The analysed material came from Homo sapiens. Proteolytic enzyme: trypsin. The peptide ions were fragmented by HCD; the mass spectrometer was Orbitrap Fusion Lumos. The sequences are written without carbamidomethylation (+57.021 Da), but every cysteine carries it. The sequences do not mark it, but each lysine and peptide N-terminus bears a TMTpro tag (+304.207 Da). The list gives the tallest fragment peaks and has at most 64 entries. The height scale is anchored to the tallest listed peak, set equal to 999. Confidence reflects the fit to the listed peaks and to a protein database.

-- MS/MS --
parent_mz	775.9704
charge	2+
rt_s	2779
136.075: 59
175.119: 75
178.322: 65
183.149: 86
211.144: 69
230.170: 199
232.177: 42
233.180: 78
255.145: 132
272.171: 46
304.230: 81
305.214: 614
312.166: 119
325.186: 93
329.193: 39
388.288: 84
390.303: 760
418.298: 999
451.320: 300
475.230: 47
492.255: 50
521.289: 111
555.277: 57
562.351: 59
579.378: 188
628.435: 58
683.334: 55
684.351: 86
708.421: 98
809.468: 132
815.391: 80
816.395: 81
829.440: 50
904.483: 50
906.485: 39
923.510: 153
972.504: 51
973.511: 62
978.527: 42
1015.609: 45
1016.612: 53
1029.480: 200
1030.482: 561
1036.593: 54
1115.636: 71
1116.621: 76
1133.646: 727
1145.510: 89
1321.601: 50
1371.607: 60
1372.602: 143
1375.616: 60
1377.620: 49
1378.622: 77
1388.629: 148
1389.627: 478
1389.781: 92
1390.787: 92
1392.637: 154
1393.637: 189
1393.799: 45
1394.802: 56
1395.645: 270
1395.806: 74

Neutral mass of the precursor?
By the relation M = (m/z − 1.00728) × 2, M is 1549.926 Da.

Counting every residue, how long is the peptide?
8 residues.

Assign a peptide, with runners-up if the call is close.
IPLNTEQK (confidence 99%)

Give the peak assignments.
451.320 [y1], 579.378 [y2], 708.421 [y3], 809.468 [y4], 923.510 [y5], 1036.593 [y6], 1133.646 [y7], 418.298 [b1], 628.435 [b3], 562.351 [y2-NH3], 906.485 [y5-NH3], 1115.636 [y7-H2O], 1116.621 [y7-NH3], 390.303 [a1], 325.186 [int PLN], 555.277 [int PLNTE], 683.334 [int PLNTEQ], 305.214 [intact tag]
Likely also present: TDYMVGSYGPR (2+), giving 175.119 [y1], 272.171 [y2], 329.193 [y3], 492.255 [y4], 521.289 [b2], 684.351 [b3], 815.391 [b4], 1029.480 [y9]